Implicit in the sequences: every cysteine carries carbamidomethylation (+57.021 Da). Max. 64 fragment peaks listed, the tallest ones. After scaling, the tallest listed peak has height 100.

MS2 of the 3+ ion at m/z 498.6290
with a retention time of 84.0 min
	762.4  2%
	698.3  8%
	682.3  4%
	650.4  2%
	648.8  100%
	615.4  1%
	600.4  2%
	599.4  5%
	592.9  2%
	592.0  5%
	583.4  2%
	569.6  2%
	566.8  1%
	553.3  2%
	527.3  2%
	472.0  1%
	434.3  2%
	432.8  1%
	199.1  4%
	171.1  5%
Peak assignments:
ion	m/z
y5	599.4
y6	762.4
y8²⁺	527.3
y9²⁺	592.0
y10²⁺	648.8
y11²⁺	698.3
b2	199.1
b11²⁺	682.3
a2	171.1
y5+i	600.4
Best match: VVIEKYYPRLTL
Confidence: 99%
Modified residues: none
Calculated mass: 1492.8654 Da
Precursor mass error: -0.1 ppm
Explained intensity: 89%
Bond coverage: 7 of 11
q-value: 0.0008

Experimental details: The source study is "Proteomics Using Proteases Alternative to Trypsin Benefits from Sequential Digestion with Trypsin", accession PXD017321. Organism(s): Schizosaccharomyces pombe OY26. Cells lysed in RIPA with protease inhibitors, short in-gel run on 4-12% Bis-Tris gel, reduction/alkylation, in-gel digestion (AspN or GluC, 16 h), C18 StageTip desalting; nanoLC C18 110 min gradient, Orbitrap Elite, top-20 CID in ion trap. Conditions of this sample: strain: oy26; material: whole cell lysate; extract: in-gel digest with AspN. Proteins were digested with Asp-N. Instrument: LTQ Orbitrap Elite; fragmentation: CID. Fragment masses are of low resolution, good to about 0.5 m/z.